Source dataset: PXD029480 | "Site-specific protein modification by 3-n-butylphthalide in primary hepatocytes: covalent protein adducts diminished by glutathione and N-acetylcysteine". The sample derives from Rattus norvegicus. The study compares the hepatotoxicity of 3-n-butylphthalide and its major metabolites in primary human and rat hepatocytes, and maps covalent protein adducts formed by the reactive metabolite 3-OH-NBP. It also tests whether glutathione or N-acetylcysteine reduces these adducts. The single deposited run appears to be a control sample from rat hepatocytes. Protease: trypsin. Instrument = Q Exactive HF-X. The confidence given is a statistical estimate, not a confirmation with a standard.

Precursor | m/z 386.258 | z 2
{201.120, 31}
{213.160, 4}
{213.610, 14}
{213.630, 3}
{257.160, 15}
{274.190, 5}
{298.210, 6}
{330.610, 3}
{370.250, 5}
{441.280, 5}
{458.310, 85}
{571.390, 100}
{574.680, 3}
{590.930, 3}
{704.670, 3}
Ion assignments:
mz,ion
201.120,b2
213.160,int LV
257.160,y2-NH3
274.190,y2
298.210,int LIA
370.250,y3-NH3
441.280,y4-NH3
458.310,y4
571.390,y5
ID: SLIALVR
Estimated confidence: 70%
Lower-ranked matches: SLLLAVR [20%]
Measured neutral mass: 770.501 Da